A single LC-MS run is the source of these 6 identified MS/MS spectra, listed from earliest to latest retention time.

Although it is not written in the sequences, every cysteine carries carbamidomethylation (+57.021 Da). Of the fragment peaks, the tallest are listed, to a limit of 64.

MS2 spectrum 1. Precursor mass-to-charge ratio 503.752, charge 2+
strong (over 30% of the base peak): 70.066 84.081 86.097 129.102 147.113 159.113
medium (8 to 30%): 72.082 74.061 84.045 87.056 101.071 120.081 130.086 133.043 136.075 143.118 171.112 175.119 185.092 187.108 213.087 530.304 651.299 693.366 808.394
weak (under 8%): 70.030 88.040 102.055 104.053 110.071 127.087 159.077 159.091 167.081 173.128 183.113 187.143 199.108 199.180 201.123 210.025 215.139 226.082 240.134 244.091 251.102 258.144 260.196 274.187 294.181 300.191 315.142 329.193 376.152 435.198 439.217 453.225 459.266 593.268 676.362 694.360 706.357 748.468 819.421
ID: TPDYAGNIR
Confidence in the match: secure, 99%
Could also be: -
Intensity explained: 39%; Source protein: NAD-dependent epimerase/dehydratase domain-containing protein (LOC100804718, I1K383)
Fragment matches:
| m/z | ion |
|---|---|
| 86.097 | imm(L/I) |
| 70.066 | imm(P) |
| 136.075 | imm(Y) |
| 693.366 | y6 |
| 808.394 | y7 |
| 175.119 | y1 |
| 171.112 | a2 |
| 530.304 | y5 |
| 74.061 | a1 |
| 87.056 | imm(N) |
| 459.266 | y4 |
| 199.108 | b2 |
| 376.152 | PDY internal |
| 88.040 | imm(D) |
| 453.225 | y8^2 |

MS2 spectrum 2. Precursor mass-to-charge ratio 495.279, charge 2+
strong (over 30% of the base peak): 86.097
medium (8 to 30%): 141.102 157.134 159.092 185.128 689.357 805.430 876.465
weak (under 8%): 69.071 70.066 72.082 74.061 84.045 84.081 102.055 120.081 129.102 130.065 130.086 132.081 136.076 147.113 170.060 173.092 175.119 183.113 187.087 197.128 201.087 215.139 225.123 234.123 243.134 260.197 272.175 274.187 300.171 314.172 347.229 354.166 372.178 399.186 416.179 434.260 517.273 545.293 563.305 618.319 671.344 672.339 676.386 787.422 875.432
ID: IAELESSLK
Confidence in the match: secure, 99%
Could also be: -
Intensity explained: 66%
Fragment matches:
| m/z | ion |
|---|---|
| 86.097 | imm(L/I) |
| 157.134 | a2 |
| 185.128 | b2 |
| 876.465 | y8 |
| 805.430 | y7 |
| 434.260 | y4 |
| 676.386 | y6 |
| 147.113 | y1 |
| 563.305 | y5 |
| 347.229 | y3 |
| 129.102 | y1-H2O |
| 102.055 | imm(E) |
| 201.087 | AE internal |
| 243.134 | EL internal |
| 84.081 | imm(K-NH3) |
| 314.172 | b3 |
| 173.092 | AE-CO internal |
| 787.422 | y7-H2O |
| 260.197 | y2 |
| 130.086 | y1-NH3 |
| 215.139 | EL-CO internal |
| 354.166 | ELE-H2O internal |
| 225.123 | EL-H2O internal |
| 545.293 | y5-H2O |
| 84.045 | imm(E-H2O) |
| 372.178 | ELE internal |
Probably co-isolated: LWATNEVR (2+), giving y1 175.119, y2 274.187, b2 300.171, y4 517.273, y5 618.319, y6 689.357, y7 875.432

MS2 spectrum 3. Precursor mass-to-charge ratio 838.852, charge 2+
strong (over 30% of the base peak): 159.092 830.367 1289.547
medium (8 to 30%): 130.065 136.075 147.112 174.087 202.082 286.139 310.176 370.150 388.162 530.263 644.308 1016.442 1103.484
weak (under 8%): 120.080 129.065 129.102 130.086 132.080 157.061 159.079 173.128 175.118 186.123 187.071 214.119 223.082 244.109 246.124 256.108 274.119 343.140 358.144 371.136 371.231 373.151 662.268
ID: NSWGESWGENGYYK
Confidence in the match: secure, 99%
Could also be: -
Intensity explained: 82%
Fragment matches:
| m/z | ion |
|---|---|
| 159.092 | imm(W) |
| 830.367 | y7 |
| 1289.547 | y11 |
| 310.176 | y2 |
| 1103.484 | y9 |
| 202.082 | b2 |
| 174.087 | a2 |
| 136.075 | imm(Y) |
| 388.162 | b3 |
| 530.263 | y4 |
| 370.150 | b3-H2O |
| 644.308 | y5 |
| 147.112 | y1 |
| 1016.442 | y8 |
| 129.102 | y1-H2O |
| 246.124 | SW-CO internal |
| 371.136 | b3-NH3 |
| 130.086 | y1-NH3 |
| 274.119 | SW internal |
| 373.151 | WGE internal |
| 187.071 | GE internal |
| 256.108 | SW-H2O internal |
| 244.109 | WG internal |

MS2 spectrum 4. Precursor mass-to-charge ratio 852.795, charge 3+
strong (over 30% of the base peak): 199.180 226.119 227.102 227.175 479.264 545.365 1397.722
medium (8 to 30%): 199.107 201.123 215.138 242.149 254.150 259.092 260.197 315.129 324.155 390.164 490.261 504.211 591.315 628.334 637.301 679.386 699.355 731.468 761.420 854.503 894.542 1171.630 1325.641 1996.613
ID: ILQADSILFASPEYNYSVTALLK
Confidence in the match: probable, 90%
Could also be: -
Intensity explained: 45%
Fragment matches:
| m/z | ion |
|---|---|
| 1397.722 | y12 |
| 199.180 | a2 |
| 227.175 | b2 |
| 545.365 | y5 |
| 1171.630 | y10 |
| 854.503 | b8 |
| 628.334 | b6 |
| 731.468 | y7 |
| 504.211 | PEYN internal |
| 894.542 | y8 |
| 390.164 | PEY internal |
| 699.355 | y12^2 |
| 260.197 | y2 |
| 315.129 | QAD internal |

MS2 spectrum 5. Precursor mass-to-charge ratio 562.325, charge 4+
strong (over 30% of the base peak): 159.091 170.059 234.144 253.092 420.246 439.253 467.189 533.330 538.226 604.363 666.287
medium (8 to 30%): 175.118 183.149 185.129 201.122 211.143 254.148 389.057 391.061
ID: HDVDAQIALKPLIDLAISVSK
Confidence in the match: probable, 90%
Could also be: -
Intensity explained: 74%; Source protein: phosphoglucomutase (alpha-D-glucose-1,6-bisphosphate-dependent) (LOC100802730, I1LDX0)
Fragment matches:
| m/z | ion |
|---|---|
| 420.246 | y4 |
| 234.144 | y2 |
| 666.287 | b6 |
| 604.363 | y6 |
| 253.092 | b2 |
| 467.189 | b4 |
| 533.330 | y5 |
| 538.226 | b5 |
| 439.253 | PLID internal |
| 201.122 | IS internal |
| 185.129 | IA internal |
| 211.143 | PL internal |
| 183.149 | PL-CO internal |

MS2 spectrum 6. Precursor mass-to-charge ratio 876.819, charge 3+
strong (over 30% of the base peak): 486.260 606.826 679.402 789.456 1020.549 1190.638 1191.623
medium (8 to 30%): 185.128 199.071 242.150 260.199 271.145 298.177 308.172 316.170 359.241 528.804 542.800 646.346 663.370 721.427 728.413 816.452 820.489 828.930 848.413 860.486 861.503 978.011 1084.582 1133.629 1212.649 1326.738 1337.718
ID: IGHLGHLNELQLLGCLAGVEMILK
Confidence in the match: probable, 90%
Could also be: -
Intensity explained: 52%
Fragment matches:
| m/z | ion |
|---|---|
| 606.826 | b11^2 |
| 486.260 | b9^2 |
| 1190.638 | y11 |
| 789.456 | y7 |
| 663.370 | b12^2 |
| 1084.582 | b10 |
| 860.486 | y8 |
| 1212.649 | b11 |
| 542.800 | b10^2 |
| 185.128 | LA internal |
| 728.413 | b7 |
| 242.150 | LQ internal |
| 260.199 | y2 |
| 308.172 | b3 |

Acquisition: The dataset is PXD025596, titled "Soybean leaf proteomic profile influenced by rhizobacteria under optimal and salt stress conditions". Taxonomy: Glycine max. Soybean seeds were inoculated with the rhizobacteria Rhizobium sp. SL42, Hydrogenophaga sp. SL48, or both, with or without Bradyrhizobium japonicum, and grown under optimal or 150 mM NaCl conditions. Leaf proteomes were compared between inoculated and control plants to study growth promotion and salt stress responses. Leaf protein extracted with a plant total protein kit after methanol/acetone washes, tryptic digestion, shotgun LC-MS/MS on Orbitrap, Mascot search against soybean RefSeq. Sample conditions: material: leaf; setting: growth chamber, vermiculite; time: 28 days after planting. The digestion used trypsin. Spectra were acquired on Q Exactive HF.